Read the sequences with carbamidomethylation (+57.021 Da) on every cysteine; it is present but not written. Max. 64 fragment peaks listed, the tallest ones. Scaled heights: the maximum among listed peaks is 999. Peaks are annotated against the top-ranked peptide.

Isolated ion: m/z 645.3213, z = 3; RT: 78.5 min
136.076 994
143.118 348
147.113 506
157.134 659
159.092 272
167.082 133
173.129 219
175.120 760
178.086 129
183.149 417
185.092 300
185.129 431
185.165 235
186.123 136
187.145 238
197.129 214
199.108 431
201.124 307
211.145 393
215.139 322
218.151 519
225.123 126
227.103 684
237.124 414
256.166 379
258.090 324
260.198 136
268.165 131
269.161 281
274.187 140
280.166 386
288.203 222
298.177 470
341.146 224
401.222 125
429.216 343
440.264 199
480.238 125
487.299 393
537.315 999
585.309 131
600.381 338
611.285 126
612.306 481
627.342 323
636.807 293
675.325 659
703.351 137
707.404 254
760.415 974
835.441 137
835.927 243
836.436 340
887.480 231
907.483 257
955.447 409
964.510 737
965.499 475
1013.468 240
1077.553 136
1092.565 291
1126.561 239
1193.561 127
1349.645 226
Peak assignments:
- 760.415: y6
- 175.120: y1
- 964.510: y8
- 675.325: y11²⁺
- 298.177: int. PSL
- 487.299: y4
- 280.166: int. PSL-H2O
- 429.216: int. PSLM
- 600.381: y5
- 1092.565: y9
- 907.483: y7
- 1349.645: y11
- 274.187: y2
- 585.309: b6
Rank 1: GVPSLMPCQGFCLNVVR
Estimated probability: 99%
Monoisotopic mass: 1932.9372 Da
Precursor mass error: +2.5 ppm
Matched intensity: 28%
Source protein: Glypican-2 (GPC2, Q8N158)
Taxon: Homo sapiens
Measured neutral mass: 1932.942 Da

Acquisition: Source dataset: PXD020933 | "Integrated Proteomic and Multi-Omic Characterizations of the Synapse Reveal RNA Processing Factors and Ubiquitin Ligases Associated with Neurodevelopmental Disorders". Species listed for the study: Homo sapiens and Mus musculus. Sample conditions: strain: hiPSC-derived induced neurons; material: induced neurons; time: 3 weeks; extract: postsynaptic density fraction. The proteins had been digested by trypsin. Measured on Q Exactive (HCD).